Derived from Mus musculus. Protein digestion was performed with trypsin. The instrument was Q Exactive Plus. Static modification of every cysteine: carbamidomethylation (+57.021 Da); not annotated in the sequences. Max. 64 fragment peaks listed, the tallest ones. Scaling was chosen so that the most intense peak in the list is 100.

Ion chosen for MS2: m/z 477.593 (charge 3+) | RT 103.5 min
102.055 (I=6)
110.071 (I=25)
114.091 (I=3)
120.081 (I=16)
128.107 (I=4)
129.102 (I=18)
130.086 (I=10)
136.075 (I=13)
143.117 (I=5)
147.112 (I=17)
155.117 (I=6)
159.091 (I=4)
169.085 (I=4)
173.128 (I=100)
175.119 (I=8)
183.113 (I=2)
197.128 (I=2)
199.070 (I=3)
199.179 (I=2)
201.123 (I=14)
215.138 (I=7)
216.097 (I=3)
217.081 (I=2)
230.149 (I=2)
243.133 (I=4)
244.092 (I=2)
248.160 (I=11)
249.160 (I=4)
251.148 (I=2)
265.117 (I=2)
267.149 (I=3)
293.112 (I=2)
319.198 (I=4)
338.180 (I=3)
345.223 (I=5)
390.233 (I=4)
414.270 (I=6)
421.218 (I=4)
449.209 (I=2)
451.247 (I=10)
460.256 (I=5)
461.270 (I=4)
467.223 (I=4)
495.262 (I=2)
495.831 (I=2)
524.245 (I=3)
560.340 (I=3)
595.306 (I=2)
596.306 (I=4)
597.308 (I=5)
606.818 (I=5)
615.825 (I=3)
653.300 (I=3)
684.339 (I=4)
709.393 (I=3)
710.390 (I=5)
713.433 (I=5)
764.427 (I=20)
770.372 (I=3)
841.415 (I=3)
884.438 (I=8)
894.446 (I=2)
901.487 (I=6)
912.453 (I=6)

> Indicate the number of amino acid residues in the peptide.
Length: 14 residues.

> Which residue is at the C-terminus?
That is lysine (K).

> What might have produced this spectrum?
SLESLHGFVAAATK [0.99]

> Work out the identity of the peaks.
173.13,a2
110.07,immonium H
764.43,y8
129.10,y1-18
147.11,y1
120.08,immonium F
201.12,b2
248.16,y2
451.25,y9^2
130.09,y1-17
215.14,LE-28 internal
102.06,immonium E
901.49,y9
606.82,y12-18^2
461.27,y5
319.20,y3
467.22,ESLH internal
390.23,y4
243.13,LE internal
199.07,ES-18 internal
338.18,SLH internal
560.34,y6
615.83,y12^2
251.15,LH internal
217.08,ES internal
230.15,y2-18
183.11,b2-18

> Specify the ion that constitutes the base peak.
The identity of the m/z 173.128 peak is a2: the first 2 residues (SL), charge 1+, minus CO.

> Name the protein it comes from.
Plectin (Plec, Q9QXS1), residues 759 to 772.

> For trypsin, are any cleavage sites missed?
Zero.

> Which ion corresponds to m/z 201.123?
It is b2 at m/z 201.123: the first 2 residues (SL), charge 1+.